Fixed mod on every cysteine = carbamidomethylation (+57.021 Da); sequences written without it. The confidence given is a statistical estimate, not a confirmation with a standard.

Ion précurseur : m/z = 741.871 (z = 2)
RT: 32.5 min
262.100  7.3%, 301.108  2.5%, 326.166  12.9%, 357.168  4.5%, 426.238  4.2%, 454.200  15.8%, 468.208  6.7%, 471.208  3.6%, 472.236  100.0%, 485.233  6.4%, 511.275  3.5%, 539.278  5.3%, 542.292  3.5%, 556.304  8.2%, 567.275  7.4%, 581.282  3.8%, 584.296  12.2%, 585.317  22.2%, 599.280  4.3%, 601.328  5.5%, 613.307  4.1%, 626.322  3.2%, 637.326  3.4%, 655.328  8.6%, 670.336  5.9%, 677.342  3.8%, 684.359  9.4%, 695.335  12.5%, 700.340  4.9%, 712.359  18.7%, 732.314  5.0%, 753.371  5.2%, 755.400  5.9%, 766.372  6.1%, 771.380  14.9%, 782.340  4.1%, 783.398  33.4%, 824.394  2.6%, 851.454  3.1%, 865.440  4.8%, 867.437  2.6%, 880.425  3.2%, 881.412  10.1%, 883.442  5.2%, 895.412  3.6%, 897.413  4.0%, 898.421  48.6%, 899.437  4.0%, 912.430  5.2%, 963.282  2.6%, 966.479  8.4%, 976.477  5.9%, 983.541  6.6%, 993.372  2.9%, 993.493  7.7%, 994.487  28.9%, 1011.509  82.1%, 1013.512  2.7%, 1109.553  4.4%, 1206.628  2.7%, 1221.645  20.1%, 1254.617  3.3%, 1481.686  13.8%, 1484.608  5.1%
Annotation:
y4	472.236
b10	1011.509
b9	898.421
b8	783.398
b10-NH3	994.487
y5	585.317
b12	1221.645
b7	712.359
y7	771.380
int(DIP)	326.166
b7-NH3	695.335
b6	584.296
y8-H2O	881.412
a7	684.359
a6	556.304
b10-H2O	993.493
b6-NH3	567.275
y2	262.100
b8-NH3	766.372
a8	755.400
y7-H2O	753.371
y6	700.340
b4	357.168
y10-NH3	1109.553
y8	899.437
b5	471.208
y12	1254.617
Leading candidate: VEAGNIQADIPIDQ
Probability: 99%
Mods: none; Elemental formula: C63H103N17O24; Calculated monoisotopic mass: 1481.7362 Da; Cleavages seen: 9 of 13; Protein match: PX domain-containing protein (PDIGIT_LOCUS7442, A0A9W4XMY0); Residues: 637-650; Precursor neutral mass: 1481.727 Da

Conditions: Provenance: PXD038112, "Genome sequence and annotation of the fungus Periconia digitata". The sample material stems from Periconia digitata. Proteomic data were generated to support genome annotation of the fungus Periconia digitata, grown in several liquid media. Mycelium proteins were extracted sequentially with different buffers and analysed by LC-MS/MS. The sample: strain: Y3 (CNCM I-4278); material: mycelium. Proteins were proteolysed with trypsin. What were the spectra measured on? timsTOF Pro.